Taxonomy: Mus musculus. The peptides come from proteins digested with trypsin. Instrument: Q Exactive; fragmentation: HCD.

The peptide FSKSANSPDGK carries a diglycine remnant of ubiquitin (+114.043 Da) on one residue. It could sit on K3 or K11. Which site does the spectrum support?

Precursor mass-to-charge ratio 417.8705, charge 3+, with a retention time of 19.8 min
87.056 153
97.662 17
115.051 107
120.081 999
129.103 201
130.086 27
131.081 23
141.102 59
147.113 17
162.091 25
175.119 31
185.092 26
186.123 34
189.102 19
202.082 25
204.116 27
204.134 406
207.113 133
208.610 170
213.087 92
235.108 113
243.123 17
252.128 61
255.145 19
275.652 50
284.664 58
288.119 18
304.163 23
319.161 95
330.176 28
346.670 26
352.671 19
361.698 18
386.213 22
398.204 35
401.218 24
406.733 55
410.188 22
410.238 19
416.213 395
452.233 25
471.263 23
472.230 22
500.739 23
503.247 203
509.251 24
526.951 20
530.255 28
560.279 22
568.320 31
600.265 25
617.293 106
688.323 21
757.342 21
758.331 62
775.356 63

The signal assigned to y2 at 204.134, y4 at 416.213 and y5 at 503.247 is compatible with K3 and not with K11. Answer: K3 (FSK[+114.0429]SANSPDGK).

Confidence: 99%
Fragment assignments:
- immonium N, 87.056
- immonium F, 120.081
- y1-H2O, 129.103
- y1-NH3, 130.086
- y1, 147.113
- int SP, 185.092
- y2-H2O, 186.123
- int NS, 202.082
- y2, 204.134
- a2, 207.113
- y4++, 208.610
- int PD, 213.087
- b2, 235.108
- y5-H2O++, 243.123
- y5++, 252.128
- y3, 319.161
- int SK[+114.0429], 330.176
- y4-H2O, 398.204
- b7-NH3++, 410.188
- y4, 416.213
- y9-NH3++, 500.739
- y5, 503.247
- y9++, 509.251
- y6-NH3, 600.265
- y6, 617.293
- y7, 688.323
- y8-H2O, 757.342
- y8-NH3, 758.331
- y8, 775.356